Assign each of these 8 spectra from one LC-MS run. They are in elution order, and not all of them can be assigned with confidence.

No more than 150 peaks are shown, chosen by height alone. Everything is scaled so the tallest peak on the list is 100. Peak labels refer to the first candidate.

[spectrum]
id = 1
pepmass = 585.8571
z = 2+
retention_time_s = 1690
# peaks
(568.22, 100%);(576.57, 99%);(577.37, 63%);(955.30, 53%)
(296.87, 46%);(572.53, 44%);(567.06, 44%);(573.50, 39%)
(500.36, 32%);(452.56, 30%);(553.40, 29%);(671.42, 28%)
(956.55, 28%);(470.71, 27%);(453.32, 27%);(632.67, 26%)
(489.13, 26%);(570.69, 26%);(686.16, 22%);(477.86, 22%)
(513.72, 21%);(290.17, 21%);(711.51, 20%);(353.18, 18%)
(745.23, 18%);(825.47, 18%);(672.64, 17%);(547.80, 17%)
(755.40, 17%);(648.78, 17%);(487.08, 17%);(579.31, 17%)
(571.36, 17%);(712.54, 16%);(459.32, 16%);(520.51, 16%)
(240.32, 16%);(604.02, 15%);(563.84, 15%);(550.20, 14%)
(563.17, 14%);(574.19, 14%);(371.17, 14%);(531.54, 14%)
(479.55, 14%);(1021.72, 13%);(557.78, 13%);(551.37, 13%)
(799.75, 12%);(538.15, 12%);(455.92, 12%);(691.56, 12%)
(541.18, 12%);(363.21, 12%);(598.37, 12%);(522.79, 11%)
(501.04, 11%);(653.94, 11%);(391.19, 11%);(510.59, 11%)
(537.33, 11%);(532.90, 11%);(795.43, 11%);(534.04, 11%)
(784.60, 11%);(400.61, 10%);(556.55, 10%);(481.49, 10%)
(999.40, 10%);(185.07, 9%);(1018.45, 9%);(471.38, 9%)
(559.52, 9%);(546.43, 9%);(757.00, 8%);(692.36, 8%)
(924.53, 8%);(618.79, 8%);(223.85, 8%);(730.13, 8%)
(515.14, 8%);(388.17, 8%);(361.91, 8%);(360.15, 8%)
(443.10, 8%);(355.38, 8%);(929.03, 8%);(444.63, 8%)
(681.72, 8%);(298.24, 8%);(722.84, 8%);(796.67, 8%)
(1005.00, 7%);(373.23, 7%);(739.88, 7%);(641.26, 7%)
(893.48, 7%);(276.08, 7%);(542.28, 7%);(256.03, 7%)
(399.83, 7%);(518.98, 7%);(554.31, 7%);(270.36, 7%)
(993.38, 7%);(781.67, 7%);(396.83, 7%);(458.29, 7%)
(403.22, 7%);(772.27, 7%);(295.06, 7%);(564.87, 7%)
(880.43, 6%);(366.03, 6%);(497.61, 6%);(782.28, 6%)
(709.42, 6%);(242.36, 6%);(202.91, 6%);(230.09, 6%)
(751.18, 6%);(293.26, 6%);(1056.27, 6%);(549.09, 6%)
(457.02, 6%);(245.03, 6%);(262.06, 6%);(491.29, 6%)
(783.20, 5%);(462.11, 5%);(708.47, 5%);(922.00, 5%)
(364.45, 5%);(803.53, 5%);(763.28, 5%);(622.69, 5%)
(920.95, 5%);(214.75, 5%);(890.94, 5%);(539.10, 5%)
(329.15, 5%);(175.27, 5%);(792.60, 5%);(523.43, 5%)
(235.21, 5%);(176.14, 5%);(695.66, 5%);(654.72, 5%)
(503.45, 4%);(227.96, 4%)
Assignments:
| m/z | ion |
|---|---|
| 175.27 | y1 +R |
| 388.17 | y3 +NV |
| 459.32 | y4 +A |
| 572.53 | y5 +I |
| 671.42 | y6 +V |
| 799.75 | y7 +K |
| 500.36 | y9++ +AE |
| 371.17 | b4 |
| 598.37 | b6 +KV |
| 711.51 | b7 +I |
| 353.18 | b4-H2O |
| 576.57 | prec-H2O++ |
Ranked matches:
#1 AVAEKVIANVR selected as M+1: 0.99
Modifications: none
Theoretical neutral mass: 1168.6928 Da
Bond coverage: 7 of 10

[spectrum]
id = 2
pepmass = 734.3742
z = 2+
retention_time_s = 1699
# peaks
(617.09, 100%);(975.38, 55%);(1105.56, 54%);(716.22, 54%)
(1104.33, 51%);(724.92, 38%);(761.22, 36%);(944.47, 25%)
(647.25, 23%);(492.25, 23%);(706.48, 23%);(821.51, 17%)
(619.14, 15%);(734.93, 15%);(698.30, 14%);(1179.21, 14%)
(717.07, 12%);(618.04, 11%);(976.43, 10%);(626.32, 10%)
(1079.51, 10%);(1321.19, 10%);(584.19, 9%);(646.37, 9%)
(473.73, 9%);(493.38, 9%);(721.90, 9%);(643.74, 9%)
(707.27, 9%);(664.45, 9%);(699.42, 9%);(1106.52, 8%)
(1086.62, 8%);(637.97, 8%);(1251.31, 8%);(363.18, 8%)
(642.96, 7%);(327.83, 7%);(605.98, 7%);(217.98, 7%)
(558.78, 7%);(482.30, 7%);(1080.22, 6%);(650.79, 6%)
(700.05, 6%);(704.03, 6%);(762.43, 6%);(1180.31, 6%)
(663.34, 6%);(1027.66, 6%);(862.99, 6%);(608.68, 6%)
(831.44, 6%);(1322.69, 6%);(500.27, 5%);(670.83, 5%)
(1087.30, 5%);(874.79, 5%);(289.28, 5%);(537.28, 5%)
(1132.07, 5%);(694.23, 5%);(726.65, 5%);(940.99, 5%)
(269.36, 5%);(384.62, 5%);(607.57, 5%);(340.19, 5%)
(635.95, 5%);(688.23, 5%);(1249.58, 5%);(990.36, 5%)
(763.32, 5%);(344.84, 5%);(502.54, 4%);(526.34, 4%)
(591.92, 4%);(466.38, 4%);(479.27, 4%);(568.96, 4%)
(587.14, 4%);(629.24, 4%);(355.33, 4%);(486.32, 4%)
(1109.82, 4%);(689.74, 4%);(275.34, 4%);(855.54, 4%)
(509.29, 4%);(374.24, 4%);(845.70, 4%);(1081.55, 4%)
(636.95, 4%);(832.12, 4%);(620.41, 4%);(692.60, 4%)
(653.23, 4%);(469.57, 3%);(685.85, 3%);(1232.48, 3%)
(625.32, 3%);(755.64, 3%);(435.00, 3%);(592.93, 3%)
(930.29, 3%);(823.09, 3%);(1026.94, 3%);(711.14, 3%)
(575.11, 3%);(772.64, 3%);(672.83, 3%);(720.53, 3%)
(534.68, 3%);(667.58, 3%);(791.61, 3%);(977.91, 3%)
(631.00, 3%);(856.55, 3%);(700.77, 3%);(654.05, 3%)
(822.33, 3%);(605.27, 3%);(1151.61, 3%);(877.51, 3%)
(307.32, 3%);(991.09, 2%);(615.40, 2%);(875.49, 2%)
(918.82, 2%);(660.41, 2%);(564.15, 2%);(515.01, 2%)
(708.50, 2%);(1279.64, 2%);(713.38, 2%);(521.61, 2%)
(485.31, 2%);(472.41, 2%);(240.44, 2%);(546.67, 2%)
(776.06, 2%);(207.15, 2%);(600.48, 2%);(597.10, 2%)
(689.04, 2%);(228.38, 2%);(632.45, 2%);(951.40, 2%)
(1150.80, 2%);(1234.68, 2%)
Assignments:
| m/z | ion |
|---|---|
| 289.28 | y3 +AAK |
| 646.37 | y6 +EEV |
| 761.22 | y7 +D |
| 975.38 | y9 +TL |
| 1104.33 | y10 +E |
| 617.09 | y11++ +K |
| 698.30 | y12++ +Y |
| 363.18 | b3 +AYK |
| 492.25 | b4 +E |
| 706.48 | b6 +TL |
| 821.51 | b7 +D |
| 1079.51 | b9 +EE |
| 1249.58 | b11 +VA |
| 1086.62 | y10-H2O |
| 207.15 | a2 |
| 724.92 | prec-H2O++ |
| 493.38 | b4 13C |
| 822.33 | b7 13C |
| 976.43 | y9 13C |
Ranked matches:
#1 AYKETLDEEVAAK selected as M+1: 0.99
Modifications: none
Theoretical neutral mass: 1465.7300 Da
Bond coverage: 9 of 12

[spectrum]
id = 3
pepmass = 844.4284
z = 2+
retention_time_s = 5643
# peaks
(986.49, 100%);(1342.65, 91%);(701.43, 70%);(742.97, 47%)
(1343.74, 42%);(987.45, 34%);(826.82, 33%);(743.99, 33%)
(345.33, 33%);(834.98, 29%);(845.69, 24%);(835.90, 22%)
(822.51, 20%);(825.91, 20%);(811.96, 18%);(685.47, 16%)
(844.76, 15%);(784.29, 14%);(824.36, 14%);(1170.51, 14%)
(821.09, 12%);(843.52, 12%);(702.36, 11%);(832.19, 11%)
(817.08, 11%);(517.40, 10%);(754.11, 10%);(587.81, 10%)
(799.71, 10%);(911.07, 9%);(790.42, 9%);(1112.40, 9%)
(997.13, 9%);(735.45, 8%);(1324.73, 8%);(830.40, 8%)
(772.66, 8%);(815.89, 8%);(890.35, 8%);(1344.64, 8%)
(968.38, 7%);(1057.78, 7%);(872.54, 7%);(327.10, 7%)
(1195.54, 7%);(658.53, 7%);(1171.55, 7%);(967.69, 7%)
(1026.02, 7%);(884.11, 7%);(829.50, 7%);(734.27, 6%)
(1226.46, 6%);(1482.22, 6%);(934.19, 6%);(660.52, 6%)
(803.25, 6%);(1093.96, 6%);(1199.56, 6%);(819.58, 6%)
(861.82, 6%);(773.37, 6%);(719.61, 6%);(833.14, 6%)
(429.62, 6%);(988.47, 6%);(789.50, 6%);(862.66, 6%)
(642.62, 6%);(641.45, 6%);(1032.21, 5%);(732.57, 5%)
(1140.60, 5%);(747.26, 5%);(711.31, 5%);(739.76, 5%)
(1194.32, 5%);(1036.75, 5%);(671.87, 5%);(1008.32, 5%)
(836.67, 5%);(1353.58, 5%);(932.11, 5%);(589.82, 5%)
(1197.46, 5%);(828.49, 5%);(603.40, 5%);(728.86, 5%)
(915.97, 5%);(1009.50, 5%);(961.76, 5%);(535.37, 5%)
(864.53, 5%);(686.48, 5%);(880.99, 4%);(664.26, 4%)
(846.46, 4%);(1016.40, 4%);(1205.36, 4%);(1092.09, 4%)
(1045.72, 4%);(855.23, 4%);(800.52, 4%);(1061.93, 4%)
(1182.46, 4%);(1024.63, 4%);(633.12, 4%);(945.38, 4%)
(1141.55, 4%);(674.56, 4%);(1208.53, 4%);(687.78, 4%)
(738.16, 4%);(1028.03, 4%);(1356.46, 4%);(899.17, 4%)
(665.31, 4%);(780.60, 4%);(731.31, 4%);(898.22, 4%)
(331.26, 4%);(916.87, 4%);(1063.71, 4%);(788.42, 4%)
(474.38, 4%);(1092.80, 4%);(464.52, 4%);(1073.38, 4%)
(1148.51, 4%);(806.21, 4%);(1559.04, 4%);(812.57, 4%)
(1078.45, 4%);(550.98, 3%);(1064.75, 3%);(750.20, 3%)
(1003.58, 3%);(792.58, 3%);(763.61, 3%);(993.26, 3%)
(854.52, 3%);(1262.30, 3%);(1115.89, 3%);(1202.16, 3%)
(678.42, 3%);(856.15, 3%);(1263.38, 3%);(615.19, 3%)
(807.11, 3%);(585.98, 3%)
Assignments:
| m/z | ion |
|---|---|
| 345.33 | y3 +PTK |
| 517.40 | y5 +GD |
| 701.43 | y7 +AL |
| 742.97 | y13++ |
| 685.47 | b6 |
| 986.49 | b8 +WD |
| 1170.51 | b10 +AL |
| 1342.65 | b12 +GD |
| 854.52 | b7-NH3 |
| 1324.73 | b12-H2O |
| 834.98 | prec-H2O++ |
| 702.36 | y7 13C |
| 987.45 | b8 13C |
| 1171.55 | b10 13C |
| 1343.74 | b12 13C |
Ranked matches:
#1 SDINRVWDALGDPTK selected as M+1: 0.99
Modifications: none
Theoretical neutral mass: 1685.8373 Da
Bond coverage: 5 of 14

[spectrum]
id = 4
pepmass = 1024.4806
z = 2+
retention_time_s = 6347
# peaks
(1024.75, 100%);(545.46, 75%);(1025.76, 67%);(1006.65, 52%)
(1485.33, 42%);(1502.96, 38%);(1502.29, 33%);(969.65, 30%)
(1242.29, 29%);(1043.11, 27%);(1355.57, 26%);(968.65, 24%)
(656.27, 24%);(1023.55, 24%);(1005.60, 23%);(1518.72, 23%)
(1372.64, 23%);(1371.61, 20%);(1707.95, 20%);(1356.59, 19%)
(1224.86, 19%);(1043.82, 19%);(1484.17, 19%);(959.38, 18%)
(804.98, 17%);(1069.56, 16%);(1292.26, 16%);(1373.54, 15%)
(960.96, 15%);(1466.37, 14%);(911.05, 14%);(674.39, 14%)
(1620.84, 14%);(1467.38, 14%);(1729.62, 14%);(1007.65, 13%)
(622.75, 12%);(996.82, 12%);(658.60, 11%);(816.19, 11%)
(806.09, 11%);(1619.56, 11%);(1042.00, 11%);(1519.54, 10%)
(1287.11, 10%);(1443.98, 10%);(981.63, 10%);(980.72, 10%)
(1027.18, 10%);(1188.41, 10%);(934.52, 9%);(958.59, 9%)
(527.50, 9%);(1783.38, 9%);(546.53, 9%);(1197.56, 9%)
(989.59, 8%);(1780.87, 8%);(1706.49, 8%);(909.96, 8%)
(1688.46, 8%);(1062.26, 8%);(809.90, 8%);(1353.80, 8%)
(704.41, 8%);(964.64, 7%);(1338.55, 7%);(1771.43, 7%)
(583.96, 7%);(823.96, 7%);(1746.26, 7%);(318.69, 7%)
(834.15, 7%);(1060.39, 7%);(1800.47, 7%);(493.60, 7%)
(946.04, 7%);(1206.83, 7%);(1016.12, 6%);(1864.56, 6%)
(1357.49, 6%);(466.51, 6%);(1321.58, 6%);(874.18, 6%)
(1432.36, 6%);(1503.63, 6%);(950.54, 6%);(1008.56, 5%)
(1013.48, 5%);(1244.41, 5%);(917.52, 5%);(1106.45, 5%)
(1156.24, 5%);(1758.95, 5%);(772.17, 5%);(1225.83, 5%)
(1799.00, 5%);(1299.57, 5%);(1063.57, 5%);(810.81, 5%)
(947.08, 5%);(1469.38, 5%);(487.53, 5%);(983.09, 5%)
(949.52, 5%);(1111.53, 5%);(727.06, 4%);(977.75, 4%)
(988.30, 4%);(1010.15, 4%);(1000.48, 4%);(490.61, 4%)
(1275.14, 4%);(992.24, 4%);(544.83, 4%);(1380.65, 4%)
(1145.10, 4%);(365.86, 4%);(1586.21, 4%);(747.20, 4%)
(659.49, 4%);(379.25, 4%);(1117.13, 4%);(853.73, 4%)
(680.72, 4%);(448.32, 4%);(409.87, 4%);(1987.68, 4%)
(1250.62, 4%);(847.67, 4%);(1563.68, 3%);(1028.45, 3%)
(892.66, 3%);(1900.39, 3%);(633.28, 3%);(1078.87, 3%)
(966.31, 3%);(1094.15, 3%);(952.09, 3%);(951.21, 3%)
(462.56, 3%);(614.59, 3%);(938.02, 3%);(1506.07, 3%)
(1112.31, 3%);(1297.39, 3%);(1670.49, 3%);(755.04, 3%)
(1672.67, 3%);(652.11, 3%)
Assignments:
| m/z | ion |
|---|---|
| 448.32 | y4 |
| 545.46 | y5 +P |
| 674.39 | y6 +E |
| 968.65 | y8 +YM |
| 1069.56 | y9 +T |
| 1197.56 | y10 +Q |
| 1371.61 | y11 +C[Propionamide] |
| 1518.72 | y12 +F |
| 1619.56 | y13 +T |
| 1355.57 | b11-H2O |
| 546.53 | y5 13C |
| 1519.54 | y12 13C |
Ranked matches:
#1 LNLSTFC[Propionamide]QTYMEPEATK selected as M+1: 0.98
Modifications: propionamide on C7
Theoretical neutral mass: 2045.9438 Da
Bond coverage: 9 of 16

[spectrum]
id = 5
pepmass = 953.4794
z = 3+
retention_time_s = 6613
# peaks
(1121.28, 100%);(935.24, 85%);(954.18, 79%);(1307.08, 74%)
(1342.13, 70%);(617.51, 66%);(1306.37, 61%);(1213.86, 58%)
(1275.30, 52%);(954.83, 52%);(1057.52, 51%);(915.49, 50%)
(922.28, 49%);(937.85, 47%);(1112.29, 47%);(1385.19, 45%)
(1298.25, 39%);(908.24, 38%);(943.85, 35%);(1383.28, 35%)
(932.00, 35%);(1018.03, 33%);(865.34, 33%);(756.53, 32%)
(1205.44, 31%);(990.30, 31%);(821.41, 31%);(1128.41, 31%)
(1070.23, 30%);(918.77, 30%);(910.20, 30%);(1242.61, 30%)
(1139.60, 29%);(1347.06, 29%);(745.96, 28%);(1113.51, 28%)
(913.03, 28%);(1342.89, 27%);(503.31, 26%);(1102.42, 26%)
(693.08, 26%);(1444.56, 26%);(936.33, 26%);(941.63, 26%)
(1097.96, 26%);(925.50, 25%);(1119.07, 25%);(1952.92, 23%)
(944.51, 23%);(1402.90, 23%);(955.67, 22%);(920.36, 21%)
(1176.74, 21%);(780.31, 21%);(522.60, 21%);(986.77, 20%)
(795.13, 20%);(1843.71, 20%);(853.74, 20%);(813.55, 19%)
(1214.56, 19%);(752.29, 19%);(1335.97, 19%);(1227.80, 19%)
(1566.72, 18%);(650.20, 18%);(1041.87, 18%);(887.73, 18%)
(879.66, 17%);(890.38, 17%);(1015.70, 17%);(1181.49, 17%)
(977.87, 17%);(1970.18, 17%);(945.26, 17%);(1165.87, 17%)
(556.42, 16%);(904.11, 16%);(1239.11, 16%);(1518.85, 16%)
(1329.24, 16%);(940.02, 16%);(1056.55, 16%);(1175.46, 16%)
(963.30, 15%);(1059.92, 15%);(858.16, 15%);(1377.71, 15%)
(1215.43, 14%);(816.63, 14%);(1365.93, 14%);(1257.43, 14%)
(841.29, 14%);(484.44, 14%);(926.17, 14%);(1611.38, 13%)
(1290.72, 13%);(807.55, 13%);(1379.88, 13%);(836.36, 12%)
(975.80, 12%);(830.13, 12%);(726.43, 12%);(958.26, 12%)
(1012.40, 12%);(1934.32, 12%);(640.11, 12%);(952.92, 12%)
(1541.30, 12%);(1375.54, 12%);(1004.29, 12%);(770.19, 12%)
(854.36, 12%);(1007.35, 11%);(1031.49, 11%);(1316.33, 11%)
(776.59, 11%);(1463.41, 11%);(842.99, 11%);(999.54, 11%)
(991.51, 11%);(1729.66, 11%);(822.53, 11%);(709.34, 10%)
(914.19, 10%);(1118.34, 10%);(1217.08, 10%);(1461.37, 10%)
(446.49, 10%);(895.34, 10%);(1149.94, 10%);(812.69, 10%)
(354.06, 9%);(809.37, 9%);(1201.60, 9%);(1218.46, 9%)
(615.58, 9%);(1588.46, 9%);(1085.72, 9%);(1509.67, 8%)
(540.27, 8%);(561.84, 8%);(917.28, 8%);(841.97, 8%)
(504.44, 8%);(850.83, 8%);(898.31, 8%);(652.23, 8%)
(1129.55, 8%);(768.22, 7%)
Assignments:
| m/z | ion |
|---|---|
| 617.51 | y6 |
| 1015.70 | y10 |
| 1128.41 | y11 +L |
| 1227.80 | y12 +V |
| 1031.49 | y19++ |
| 1139.60 | b11 |
| 865.34 | b16++ |
| 922.28 | b17++ +L |
| 1121.28 | b21++ |
| 1213.86 | b23++ +GQ |
| 1257.43 | b24++ +S |
| 1307.08 | b25++ +V |
| 1342.13 | b26++ +A |
| 850.83 | y16-H2O++ |
| 1112.29 | b21-H2O++ |
| 1129.55 | y11 13C |
Ranked matches:
#1 AGVKPEDVDEVLM[Oxidation]GC[Propionamide]VLQAAQGQSVAR selected as M+1: 0.80

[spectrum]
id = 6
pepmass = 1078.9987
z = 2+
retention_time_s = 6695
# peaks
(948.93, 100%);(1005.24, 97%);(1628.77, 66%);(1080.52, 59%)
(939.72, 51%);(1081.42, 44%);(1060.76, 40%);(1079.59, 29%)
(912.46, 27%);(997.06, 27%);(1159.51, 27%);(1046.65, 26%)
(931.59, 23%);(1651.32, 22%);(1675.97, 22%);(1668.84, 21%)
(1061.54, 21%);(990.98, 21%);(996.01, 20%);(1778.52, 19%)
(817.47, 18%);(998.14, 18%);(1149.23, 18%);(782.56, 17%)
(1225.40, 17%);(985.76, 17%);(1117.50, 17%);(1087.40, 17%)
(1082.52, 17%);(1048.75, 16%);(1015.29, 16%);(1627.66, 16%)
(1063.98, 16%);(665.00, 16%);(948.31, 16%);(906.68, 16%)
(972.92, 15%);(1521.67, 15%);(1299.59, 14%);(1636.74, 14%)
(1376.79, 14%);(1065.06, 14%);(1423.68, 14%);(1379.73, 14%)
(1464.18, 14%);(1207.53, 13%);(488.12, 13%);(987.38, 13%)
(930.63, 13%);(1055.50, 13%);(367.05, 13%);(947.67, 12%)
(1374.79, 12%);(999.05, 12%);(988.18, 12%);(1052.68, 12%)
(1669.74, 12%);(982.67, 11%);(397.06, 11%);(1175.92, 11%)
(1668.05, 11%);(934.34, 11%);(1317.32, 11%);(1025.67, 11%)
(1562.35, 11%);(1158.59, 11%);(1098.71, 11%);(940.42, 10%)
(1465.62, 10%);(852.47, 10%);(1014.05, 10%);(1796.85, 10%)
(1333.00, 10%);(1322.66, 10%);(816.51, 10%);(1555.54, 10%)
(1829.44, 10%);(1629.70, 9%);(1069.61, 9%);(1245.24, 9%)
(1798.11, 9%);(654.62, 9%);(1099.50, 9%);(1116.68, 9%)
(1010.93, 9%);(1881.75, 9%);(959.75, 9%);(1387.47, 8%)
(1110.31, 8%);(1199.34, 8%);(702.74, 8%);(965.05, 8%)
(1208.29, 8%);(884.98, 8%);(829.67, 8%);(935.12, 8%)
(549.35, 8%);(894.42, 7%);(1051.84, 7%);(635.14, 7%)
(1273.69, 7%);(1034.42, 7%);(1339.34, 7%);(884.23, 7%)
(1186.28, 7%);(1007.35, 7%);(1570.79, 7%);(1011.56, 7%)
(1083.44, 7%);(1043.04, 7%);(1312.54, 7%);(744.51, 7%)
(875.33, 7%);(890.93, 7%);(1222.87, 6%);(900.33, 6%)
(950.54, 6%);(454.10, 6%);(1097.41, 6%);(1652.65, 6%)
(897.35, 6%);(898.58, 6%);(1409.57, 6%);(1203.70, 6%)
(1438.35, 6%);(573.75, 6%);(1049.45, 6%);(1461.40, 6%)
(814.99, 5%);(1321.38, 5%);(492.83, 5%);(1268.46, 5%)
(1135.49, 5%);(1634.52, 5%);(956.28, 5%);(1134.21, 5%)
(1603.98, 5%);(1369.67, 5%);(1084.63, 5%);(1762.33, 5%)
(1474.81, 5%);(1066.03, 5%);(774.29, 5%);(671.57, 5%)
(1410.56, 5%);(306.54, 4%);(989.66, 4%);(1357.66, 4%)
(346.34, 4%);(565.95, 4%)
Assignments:
| m/z | ion |
|---|---|
| 488.12 | y4 |
| 817.47 | y7 +SEI |
| 931.59 | y8 +N |
| 1158.59 | y10 +NI |
| 1273.69 | y11 +D |
| 1374.79 | y12 +T |
| 1521.67 | y13 +M[Oxidation] |
| 1636.74 | y14 +D |
| 985.76 | y17++ +FGE |
| 635.14 | b5 |
| 782.56 | b6 +M[Oxidation] |
| 1225.40 | b10 |
| 1555.54 | b13 +NSE |
| 1668.84 | b14 +I |
| 1796.85 | b15 +K |
| 1005.24 | b17++ +VI |
| 1357.66 | y12-NH3 |
| 1207.53 | b10-H2O |
| 1409.57 | b12-NH3 |
| 939.72 | b16-H2O++ |
| 1069.61 | prec-H2O++ |
| 1410.56 | b12-NH3 13C |
| 1669.74 | b14 13C |
Ranked matches:
#1 WFGEDM[Oxidation]TDNINSEIKVIE selected as M+1: 0.99
Modifications: oxidation on M6
Theoretical neutral mass: 2154.9780 Da
Bond coverage: 12 of 17

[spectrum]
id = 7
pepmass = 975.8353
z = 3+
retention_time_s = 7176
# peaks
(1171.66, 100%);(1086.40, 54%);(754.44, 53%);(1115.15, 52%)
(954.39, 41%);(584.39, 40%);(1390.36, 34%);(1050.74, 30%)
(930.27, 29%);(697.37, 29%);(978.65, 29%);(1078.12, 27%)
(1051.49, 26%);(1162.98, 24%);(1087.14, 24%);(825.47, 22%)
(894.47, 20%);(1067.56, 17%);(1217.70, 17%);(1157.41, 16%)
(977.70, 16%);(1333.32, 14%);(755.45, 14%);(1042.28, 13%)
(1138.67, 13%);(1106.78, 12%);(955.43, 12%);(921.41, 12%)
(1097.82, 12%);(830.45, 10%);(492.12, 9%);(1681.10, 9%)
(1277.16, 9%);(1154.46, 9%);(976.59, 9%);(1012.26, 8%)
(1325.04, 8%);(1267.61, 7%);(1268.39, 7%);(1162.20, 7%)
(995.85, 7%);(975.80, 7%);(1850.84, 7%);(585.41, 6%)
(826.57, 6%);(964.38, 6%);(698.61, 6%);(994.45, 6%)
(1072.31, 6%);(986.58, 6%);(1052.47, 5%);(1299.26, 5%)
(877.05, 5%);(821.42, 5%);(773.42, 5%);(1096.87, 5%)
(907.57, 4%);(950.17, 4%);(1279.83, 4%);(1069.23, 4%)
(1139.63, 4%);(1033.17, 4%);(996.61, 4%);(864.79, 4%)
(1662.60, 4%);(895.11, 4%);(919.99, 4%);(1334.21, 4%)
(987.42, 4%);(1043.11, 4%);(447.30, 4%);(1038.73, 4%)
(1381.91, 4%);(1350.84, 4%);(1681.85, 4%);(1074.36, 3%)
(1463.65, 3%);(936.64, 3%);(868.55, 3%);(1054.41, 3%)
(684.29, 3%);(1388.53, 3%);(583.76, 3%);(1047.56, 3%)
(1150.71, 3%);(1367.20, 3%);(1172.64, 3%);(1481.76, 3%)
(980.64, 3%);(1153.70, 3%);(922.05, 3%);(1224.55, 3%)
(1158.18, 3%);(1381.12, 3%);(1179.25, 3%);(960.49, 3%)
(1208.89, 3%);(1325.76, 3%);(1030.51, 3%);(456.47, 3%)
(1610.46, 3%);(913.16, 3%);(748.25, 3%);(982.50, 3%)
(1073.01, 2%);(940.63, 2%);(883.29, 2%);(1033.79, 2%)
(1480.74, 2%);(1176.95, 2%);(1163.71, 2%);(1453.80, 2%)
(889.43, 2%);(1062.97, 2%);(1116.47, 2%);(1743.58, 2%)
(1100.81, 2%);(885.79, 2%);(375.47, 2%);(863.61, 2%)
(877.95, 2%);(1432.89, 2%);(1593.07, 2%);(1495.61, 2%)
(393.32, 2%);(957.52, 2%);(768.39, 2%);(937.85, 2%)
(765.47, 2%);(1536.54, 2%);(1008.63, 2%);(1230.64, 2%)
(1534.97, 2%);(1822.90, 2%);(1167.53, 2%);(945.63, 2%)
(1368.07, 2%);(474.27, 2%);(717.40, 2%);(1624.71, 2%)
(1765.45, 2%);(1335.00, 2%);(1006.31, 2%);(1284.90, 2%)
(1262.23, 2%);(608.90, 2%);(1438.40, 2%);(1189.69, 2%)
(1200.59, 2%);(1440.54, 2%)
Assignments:
| m/z | ion |
|---|---|
| 584.39 | y5 |
| 697.37 | y6 +L |
| 754.44 | y7 +G |
| 825.47 | y8 +A |
| 954.39 | y9 +E |
| 1067.56 | y10 +L |
| 1138.67 | y11 +A |
| 1047.56 | y19++ |
| 1217.70 | y22++ +PKD |
| 492.12 | b5 |
| 717.40 | b7 +PK |
| 894.47 | b16++ |
| 930.27 | b17++ +A |
| 1050.74 | b19++ +LE |
| 1086.40 | b20++ +A |
| 1115.15 | b21++ +G |
| 1171.66 | b22++ +L |
| 1277.16 | b24++ +PN |
| 1390.36 | b26++ +LL |
| 1042.28 | b19-H2O++ or b19-NH3++ |
| 1162.98 | b22-NH3++ or b22-H2O++ |
| 1325.04 | b25-NH3++ or b25-H2O++ |
| 585.41 | y5 13C |
| 755.45 | y7 13C |
| 826.57 | y8 13C |
| 955.43 | y9 13C |
| 1139.63 | y11 13C |
Ranked matches:
#1 YN[Deamidated]GGVPKDELNNENLEALEAGLPNLLK: 0.90
Modifications: deamidation on N2
Theoretical neutral mass: 2924.4767 Da
Bond coverage: 12 of 26

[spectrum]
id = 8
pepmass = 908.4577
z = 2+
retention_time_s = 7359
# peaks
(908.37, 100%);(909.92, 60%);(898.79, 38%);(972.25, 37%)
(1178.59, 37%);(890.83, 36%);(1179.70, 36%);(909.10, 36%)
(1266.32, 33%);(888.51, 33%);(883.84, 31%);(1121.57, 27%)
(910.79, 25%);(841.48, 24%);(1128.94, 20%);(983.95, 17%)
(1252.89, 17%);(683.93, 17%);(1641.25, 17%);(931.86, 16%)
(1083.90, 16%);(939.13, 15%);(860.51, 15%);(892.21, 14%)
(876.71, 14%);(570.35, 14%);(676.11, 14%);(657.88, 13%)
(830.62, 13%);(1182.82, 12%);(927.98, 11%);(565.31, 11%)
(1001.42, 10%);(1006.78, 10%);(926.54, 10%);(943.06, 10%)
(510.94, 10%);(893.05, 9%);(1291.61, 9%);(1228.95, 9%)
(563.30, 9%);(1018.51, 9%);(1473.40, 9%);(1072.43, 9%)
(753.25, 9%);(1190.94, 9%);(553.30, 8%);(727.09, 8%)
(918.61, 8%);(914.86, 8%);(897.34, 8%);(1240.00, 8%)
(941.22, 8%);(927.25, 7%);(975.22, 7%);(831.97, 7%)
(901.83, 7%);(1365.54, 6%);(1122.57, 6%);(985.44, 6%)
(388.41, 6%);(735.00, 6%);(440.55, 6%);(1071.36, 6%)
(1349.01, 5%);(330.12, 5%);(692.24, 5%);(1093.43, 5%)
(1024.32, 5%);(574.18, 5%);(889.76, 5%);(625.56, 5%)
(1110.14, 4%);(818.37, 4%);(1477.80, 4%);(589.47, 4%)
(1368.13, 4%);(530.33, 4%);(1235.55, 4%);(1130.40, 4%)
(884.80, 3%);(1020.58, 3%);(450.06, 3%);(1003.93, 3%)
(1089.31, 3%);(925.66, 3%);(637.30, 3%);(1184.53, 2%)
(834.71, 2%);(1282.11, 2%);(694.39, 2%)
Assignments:
| m/z | ion |
|---|---|
| 563.30 | y4 |
| 1121.57 | y9 |
| 1178.59 | y10 +G |
| 1291.61 | y11 +I |
| 637.30 | b6 |
| 694.39 | b7 +G |
| 1252.89 | b12 |
| 1235.55 | b12-NH3 |
| 898.79 | prec-H2O++ |
| 1122.57 | y9 13C |
Ranked matches:
#1 SDSFSIGPIANYLFQR selected as M+1: 0.99
Modifications: none
Theoretical neutral mass: 1813.8999 Da
Bond coverage: 4 of 15

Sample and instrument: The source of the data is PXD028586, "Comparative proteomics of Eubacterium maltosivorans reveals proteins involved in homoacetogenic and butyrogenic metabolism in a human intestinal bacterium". Organism of origin: Eubacterium maltosivorans. Experimental condition: material: cells; time: late exponential phase. Digestion was done with trypsin. The mass spectrometer used was LTQ Orbitrap, with CID as the fragmentation method. Low-resolution MS/MS; allow 0.5 m/z on fragment masses.